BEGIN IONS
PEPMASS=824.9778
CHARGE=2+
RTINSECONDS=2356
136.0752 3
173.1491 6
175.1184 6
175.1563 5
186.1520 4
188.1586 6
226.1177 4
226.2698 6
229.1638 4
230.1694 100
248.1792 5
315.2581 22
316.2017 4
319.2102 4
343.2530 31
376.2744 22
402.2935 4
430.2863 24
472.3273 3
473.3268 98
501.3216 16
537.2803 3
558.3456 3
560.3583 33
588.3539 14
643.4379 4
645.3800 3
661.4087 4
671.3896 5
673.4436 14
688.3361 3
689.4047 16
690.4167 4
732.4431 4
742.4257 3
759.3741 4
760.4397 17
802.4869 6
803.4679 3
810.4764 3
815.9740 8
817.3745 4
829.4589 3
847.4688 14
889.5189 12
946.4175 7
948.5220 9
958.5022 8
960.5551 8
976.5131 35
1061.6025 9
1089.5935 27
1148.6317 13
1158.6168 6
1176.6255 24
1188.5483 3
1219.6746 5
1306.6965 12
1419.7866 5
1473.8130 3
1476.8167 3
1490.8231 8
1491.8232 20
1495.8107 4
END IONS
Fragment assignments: 376.2744: y1, 473.3268: y2, 560.3583: y3, 673.4436: y4, 802.4869: y5, 889.5189: y6, 960.5551: y7, 1061.6025: y8, 1148.6317: y9, 1219.6746: y10, 1306.6965: y11, 343.2530: b1, 430.2863: b2, 501.3216: b3, 588.3539: b4, 689.4047: b5, 760.4397: b6, 847.4688: b7, 976.5131: b8, 1089.5935: b9, 1176.6255: b10, 671.3896: b5-H2O, 742.4257: b6-H2O, 829.4589: b7-H2O, 958.5022: b8-H2O, 1158.6168: b10-H2O, 315.2581: a1, 402.2935: a2, 661.4087: a5, 732.4431: a6, 948.5220: a8, 815.9740: prec-H2O^2, 230.1694: whole tag
Proposed peptide: [TMT6plex]-LSASTASELSPK[TMT6plex]
Conf.: confident
Mods: a TMT 6/10/11-plex tag on the N-terminus and a TMT 6/10/11-plex tag on K12 | Formula: C66[13C]8H127N15[15N]2O24 | Monoisotopic mass: 1647.9449 Da | Precursor mass error: -2.3 ppm | Share of listed intensity explained: 81% | Cleavages seen: 11 of 11 | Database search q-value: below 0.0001 | Protein: MAP7 domain-containing protein 1 (MAP7D1, Q3KQU3) | Species: Homo sapiens | Neutral mass: 1647.941 Da | Order not fixed by the main ion series: none

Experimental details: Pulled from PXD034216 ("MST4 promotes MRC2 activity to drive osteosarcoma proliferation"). The sample material stems from Homo sapiens. Proteolytic enzyme: trypsin. Fragment spectra were generated by HCD and measured on Orbitrap Fusion.